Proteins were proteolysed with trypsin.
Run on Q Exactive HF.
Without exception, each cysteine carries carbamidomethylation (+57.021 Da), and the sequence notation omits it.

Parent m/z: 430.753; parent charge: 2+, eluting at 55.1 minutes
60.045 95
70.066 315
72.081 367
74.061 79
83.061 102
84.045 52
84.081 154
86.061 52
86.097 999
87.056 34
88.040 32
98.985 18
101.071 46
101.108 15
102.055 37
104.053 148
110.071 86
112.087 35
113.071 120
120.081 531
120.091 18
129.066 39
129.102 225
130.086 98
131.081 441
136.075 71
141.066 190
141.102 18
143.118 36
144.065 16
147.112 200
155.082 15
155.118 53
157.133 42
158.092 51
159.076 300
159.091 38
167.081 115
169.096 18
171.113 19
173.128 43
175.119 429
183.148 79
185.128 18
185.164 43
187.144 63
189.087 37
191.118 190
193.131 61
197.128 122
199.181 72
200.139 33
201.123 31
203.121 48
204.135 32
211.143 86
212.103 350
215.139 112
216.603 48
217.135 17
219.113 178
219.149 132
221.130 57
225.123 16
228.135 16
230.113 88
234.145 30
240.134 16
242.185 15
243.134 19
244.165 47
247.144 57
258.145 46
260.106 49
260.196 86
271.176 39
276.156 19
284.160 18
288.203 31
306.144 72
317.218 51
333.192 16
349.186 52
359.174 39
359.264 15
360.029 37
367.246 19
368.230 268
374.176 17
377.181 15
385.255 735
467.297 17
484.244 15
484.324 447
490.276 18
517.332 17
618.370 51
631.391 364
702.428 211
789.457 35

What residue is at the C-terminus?
Arginine (R).

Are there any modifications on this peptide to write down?
Negative.

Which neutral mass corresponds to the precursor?
859.491 Da = 2 × (m/z − 1.00728).

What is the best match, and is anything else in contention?
ASAFVPLR
Chance of being right: 0.99

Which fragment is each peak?
60.045 (imm(S)); 70.066 (imm(P)); 72.081 (imm(V)); 86.097 (imm(L/I)); 112.087 (imm(R-NH3)); 120.081 (imm(F)); 131.081 (a2); 141.066 (b2-H2O); 158.092 (y1-NH3); 159.076 (b2); 175.119 (y1); 183.148 (int PL-CO); 191.118 (int AF-CO); 197.128 (int VP); 211.143 (int PL); 212.103 (b3-H2O); 219.113 (int AF); 219.149 (int FV-CO); 230.113 (b3); 247.144 (int FV); 271.176 (y2-NH3); 288.203 (y2); 306.144 (int SAF); 349.186 (a4); 359.174 (b4-H2O); 367.246 (y3-H2O); 368.230 (y3-NH3); 377.181 (b4); 385.255 (y3); 467.297 (y4-NH3); 484.324 (y4); 631.391 (y5); 702.428 (y6); 789.457 (y7)

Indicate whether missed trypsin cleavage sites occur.
The peptide contains none.